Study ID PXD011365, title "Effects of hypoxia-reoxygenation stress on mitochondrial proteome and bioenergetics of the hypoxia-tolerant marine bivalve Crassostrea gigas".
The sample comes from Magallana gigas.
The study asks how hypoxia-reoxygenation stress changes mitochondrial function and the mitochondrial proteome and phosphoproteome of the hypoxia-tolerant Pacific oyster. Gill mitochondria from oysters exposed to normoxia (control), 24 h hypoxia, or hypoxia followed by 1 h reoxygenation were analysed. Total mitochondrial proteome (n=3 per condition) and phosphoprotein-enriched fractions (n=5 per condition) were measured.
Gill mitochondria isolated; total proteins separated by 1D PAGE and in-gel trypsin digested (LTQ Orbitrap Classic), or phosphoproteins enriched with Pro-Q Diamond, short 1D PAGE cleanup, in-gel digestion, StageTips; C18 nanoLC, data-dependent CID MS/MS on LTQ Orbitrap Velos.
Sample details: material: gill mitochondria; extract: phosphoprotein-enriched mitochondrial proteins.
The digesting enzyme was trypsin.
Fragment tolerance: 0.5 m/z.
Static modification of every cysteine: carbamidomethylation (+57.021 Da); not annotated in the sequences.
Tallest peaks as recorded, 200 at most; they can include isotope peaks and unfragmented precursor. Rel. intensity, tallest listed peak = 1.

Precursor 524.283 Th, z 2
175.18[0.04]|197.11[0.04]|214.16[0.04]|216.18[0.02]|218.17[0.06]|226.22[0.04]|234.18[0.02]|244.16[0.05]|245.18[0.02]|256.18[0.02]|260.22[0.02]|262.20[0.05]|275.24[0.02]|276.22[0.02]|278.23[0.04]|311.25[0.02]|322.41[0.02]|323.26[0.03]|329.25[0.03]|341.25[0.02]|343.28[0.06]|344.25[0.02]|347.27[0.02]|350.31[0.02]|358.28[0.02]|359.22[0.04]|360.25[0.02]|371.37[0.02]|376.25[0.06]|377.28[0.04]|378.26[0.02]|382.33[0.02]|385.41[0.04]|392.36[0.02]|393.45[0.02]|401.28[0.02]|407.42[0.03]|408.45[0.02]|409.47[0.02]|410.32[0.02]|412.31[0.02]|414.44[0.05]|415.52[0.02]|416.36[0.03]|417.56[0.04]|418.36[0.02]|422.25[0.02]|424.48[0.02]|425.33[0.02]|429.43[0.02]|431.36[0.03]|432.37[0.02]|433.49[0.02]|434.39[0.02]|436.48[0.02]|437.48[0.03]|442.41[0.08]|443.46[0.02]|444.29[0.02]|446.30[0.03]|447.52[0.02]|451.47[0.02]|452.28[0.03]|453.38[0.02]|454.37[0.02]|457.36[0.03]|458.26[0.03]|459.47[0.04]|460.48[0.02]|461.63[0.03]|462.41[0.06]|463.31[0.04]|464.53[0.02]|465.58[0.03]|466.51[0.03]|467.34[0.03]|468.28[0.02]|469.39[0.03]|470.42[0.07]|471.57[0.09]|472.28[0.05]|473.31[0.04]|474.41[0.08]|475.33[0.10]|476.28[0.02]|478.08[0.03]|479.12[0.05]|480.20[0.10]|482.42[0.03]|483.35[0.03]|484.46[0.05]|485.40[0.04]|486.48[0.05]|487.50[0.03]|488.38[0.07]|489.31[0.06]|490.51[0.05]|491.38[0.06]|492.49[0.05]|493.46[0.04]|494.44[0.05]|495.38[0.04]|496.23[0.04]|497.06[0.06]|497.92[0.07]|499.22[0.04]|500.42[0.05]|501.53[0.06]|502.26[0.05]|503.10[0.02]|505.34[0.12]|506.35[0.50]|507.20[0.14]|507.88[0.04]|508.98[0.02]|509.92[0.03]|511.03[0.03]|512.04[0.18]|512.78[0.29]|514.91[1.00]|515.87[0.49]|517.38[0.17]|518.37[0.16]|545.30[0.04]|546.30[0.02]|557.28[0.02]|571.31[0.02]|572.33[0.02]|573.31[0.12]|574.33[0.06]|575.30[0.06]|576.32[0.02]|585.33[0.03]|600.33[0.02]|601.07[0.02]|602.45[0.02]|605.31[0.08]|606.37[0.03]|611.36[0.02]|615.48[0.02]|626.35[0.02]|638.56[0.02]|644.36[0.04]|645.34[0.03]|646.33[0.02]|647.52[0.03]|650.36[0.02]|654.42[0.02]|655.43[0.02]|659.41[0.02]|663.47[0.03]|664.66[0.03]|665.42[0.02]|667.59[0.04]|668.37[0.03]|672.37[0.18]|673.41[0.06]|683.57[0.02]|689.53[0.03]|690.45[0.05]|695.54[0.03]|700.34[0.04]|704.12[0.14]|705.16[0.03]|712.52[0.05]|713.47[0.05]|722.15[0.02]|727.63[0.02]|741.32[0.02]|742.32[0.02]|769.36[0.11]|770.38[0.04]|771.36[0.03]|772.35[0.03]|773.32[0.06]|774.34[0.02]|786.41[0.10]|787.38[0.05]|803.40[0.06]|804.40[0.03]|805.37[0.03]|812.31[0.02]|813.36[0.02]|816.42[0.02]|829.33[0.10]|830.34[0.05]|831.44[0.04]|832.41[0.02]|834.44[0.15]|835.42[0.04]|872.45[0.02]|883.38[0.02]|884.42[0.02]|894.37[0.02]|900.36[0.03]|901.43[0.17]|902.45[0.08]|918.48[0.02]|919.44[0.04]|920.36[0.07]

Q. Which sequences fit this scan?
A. GRPYVVNDK - almost certain, 99%

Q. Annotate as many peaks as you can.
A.
mz,ion
514.91,precursor-H2O²⁺
672.37,b6
901.43,b8
834.44,y7
573.31,b5
769.36,b7-NH3
475.33,y4
786.41,b7
902.45,b8+i
376.25,y3
673.41,b6+i
262.20,y2
787.38,b7+i
835.42,y7+i
770.38,b7-NH3+i
214.16,b2
197.11,b2-NH3
476.28,y4+i
311.25,b3
816.42,y7-H2O

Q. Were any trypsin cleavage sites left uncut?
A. Zero.

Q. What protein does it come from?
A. Transporter (CGI_10012490, K1QN64), residues 842 to 850 (not unique: other genes encoding it, 6).

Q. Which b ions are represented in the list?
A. b2, b3, b5, b6, b7 and b8.